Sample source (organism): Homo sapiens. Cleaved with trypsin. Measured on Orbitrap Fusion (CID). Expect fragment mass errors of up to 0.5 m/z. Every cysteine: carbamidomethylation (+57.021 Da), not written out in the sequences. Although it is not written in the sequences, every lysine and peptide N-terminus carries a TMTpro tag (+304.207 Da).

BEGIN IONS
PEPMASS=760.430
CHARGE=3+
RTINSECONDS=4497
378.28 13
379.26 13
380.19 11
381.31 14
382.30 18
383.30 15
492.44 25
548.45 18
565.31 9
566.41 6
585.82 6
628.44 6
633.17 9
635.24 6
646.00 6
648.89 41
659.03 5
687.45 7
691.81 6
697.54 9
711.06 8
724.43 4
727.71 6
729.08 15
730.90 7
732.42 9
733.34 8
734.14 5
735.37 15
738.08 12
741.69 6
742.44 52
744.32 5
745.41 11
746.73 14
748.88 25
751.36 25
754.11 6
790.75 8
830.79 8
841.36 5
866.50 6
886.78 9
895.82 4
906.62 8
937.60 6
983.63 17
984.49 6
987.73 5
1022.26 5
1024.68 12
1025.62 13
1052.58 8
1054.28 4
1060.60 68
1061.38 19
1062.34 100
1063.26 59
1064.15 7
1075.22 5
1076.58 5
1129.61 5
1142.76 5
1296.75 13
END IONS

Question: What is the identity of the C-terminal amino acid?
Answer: It is lysine (K).

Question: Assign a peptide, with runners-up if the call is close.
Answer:
1. TQSRPGGPPNPPGPSPK 98%

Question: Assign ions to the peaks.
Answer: a1 (378.28); y7++ (492.44); y2 (548.45); b10++ (648.89); b11++ (697.54); y4 (732.42); b15++ (866.50); y6 (886.78); y16++ (937.60); y7 (983.63); y7 M+1 (984.49); b10 (1296.75)

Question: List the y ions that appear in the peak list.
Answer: y2, y4, y6, y7 and y16.

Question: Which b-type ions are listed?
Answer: b10, b11 and b15.

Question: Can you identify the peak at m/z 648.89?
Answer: The m/z 648.89 peak is b10++, meaning the first 10 residues (TQSRPGGPPN), charge 2+.